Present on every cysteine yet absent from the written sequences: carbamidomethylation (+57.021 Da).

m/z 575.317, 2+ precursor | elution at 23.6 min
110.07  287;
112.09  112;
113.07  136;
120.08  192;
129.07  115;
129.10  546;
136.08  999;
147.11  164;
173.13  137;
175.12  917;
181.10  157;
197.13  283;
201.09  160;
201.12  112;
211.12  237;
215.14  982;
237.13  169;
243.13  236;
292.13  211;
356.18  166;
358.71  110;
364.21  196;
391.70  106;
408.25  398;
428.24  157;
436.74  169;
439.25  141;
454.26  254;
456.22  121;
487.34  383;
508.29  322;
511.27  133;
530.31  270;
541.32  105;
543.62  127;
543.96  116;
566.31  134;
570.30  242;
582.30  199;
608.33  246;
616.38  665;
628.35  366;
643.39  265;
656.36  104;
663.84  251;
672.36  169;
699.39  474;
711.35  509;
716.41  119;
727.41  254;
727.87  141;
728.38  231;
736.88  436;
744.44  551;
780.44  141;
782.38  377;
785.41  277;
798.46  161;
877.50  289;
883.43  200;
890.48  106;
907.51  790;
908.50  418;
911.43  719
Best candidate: EIYQEALKR (99%)
Modified residues: none | Monoisotopic mass: 1148.6190 Da | Bonds covered: 5 of 8 | Order taken from the database: E1-I2, A6-K8
Assignments:
* 112.09 = imm. R-NH3
* 136.08 = imm. Y
* 175.12 = y1
* 215.14 = a2
* 243.13 = b2
* 364.21 = y6-NH3^2
* 454.26 = y7^2
* 487.34 = y4
* 566.31 = prec-H2O^2
* 616.38 = y5
* 727.41 = y6-NH3
* 744.44 = y6
* 890.48 = y7-NH3
* 907.51 = y7

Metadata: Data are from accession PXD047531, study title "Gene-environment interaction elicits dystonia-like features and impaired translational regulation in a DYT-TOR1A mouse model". Species sampled: Mus musculus. Recorded for this sample: material: cerebral cortex; treatment: naive (no nerve injury); fraction: 5. The proteins had been digested by trypsin. The spectra come from Orbitrap Fusion, and fragmentation was by HCD.